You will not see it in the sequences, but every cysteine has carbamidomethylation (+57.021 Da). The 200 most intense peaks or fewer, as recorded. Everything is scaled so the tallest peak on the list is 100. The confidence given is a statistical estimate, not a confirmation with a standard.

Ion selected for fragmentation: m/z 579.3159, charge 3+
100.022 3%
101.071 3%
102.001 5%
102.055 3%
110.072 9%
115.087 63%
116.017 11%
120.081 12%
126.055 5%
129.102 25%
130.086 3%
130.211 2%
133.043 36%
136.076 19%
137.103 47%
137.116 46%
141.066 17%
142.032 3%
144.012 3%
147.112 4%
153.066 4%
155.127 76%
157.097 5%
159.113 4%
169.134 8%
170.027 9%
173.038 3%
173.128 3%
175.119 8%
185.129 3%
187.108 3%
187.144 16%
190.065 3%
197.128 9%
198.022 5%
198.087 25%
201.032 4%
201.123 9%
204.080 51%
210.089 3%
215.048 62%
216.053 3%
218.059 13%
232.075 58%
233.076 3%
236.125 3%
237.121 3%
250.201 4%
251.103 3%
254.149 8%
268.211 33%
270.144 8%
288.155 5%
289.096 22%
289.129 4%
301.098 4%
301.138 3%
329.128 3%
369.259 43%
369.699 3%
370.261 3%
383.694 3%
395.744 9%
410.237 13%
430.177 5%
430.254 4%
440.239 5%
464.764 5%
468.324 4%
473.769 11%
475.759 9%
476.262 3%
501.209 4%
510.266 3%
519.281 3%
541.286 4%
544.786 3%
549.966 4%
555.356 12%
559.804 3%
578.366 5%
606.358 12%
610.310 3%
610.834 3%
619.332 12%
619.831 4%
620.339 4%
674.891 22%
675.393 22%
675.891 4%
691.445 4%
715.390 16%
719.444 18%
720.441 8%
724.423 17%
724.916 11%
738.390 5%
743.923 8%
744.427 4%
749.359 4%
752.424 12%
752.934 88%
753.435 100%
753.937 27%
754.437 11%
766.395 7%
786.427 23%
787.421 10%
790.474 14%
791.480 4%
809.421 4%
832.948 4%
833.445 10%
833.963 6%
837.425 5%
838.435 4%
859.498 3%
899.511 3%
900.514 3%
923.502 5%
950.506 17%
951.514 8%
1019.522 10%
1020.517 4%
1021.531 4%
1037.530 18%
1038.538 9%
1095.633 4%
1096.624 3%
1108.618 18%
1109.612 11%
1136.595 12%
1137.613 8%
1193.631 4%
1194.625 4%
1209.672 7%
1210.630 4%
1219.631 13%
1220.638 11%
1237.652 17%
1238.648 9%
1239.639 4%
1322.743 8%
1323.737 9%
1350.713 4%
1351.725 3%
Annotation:
753.435,y14²⁺ M+1
752.934,y14²⁺
155.127,y1
232.075,b2
204.080,a2
137.116,y1-H2O
369.259,y3
133.043,immonium C(cam)
268.211,y2
753.937,y14²⁺ M+2
786.427,y7
675.393,y12²⁺ M+1
674.891,y12²⁺
289.096,b3
950.506,b9
724.423,y13²⁺
715.390,y6
410.237,int GVSR[Label:13C(6)15N(4)]
555.356,y5
754.437,y14²⁺ M+3
475.759,b9²⁺
743.923,y14-H2O²⁺
270.144,int SVT-H2O
951.514,b9 M+1
288.155,int SVT
837.425,b8
832.948,y15²⁺
250.201,y2-H2O
1095.633,y10
675.891,y12²⁺ M+2
744.427,y14-H2O²⁺ M+1
468.324,y4
838.435,b8 M+1
233.076,b2 M+1
370.261,y3 M+1
476.262,b9²⁺ M+1
899.511,y8
900.514,y8 M+1
Proposed peptide: ACGVSR[Label:13C(6)15N(4)]PVIACSVTIK[Label:13C(6)15N(2)] (prob. 99%)
Mods: a heavy SILAC label on R6 and a heavy SILAC label on K16; Molecular formula: C60[13C]12H128N16[15N]6O22S2; Monoisotopic mass: 1734.9240 Da; Precursor error: +1.1 ppm; Cleavages seen: 13 of 15; Source protein: NHP2-like protein 1 (SNU13, P55769); Taxon: Homo sapiens; Measured neutral mass: 1734.926 Da

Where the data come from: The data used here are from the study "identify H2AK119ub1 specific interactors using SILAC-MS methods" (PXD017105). Sample source (organism): Homo sapiens. Experimental condition: strain: HEK293T; material: nuclear extract pull-down; extract: mononucleosome pull-down, in-gel digest; bait: H2AK119ub1 mononucleosome and unmodified H2A mononucleosome mixed. enzyme=trypsin. Spectra were acquired by HCD fragmentation; the instrument was Q Exactive.